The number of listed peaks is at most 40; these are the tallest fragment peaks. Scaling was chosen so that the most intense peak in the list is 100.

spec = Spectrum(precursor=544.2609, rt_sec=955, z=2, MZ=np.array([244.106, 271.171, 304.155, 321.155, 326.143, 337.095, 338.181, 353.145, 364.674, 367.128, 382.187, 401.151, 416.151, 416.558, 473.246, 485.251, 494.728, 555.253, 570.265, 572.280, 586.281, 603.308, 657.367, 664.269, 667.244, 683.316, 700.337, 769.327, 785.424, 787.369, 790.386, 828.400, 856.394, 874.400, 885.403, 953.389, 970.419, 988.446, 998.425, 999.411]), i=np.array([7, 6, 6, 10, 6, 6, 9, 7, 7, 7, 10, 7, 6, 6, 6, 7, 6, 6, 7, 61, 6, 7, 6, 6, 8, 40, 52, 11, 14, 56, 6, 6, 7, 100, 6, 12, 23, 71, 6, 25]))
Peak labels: y2 (338.181), y3 (485.251), y4 (572.280), y5 (700.337), y6 (787.369), y7 (874.400), y8 (988.446), y8(2+) (494.728), y2-NH3 (321.155), y4-NH3 (555.253), y5-NH3 (683.316), y7-H2O (856.394)
Proposed peptide: VNSSQSFYR (confidence 0.99)
PTMs: none
Molecular formula: C47H70N14O16
Calculated mass: 1086.5094 Da
Intensity explained: 64%
Bonds covered: 7 of 8
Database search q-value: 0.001
From protein: Neural cell adhesion molecule L1 (LOC113065522, A0A6P6M7E3)

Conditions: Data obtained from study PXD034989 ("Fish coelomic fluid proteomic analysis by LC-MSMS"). Digestion of the proteins employed trypsin. Data acquired on timsTOF Pro.